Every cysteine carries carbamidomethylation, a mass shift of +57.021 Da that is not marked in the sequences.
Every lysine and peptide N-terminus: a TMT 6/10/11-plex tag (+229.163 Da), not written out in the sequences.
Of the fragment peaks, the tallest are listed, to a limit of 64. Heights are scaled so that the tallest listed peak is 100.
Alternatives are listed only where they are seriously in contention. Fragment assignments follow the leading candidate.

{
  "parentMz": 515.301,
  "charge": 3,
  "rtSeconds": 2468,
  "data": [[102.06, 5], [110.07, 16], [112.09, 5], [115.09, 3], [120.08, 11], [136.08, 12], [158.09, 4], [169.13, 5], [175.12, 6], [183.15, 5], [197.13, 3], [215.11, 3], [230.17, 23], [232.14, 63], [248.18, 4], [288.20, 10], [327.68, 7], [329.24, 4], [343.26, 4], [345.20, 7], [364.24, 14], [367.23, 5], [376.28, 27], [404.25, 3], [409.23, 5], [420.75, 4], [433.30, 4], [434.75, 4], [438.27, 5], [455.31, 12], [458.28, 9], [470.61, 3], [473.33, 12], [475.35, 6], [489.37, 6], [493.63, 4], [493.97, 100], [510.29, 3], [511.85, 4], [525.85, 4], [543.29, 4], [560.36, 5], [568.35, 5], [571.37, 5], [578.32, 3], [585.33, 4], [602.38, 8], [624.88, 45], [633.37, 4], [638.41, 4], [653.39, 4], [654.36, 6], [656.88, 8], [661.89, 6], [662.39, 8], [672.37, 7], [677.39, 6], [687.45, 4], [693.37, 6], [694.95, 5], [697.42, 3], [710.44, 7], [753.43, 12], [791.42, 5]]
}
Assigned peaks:
112.09	R-NH3 immonium
158.09	y1-NH3
175.12	y1
215.11	y2-NH3
230.17	whole tag
232.14	y2
345.20	b1
364.24	b4++
404.25	b5-NH3++
458.28	b2
493.97	precursor-CH4SO+++
525.85	b7++
543.29	y5-CH4SO
571.37	b3
656.88	b9++
710.44	b4-NH3
753.43	y7-CH4SO
Likeliest peptide: DILRPILM(ox)DGR
Estimated confidence: 0.99
Close rivals: none close
PTMs: oxidation on M8
Elemental formula: C64[13C]4H119N18[15N]O19S
Cleavages seen: 7 of 10
Protein: von Willebrand factor A domain-containing protein 5A (Vwa5al1, D4A1U8)
Protein's organism: Rattus norvegicus
Neutral mass: 1542.881 Da
Order taken from the database: P5-L7, M8-D9

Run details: Derived from Rattus norvegicus. Sample details: material: adenohypophysis; multiplexed conditions: negative control and GnRH (gonadorelin) treated. Enzymatic digestion was performed using trypsin. Note that the data were acquired on Q Exactive HF with HCD fragmentation.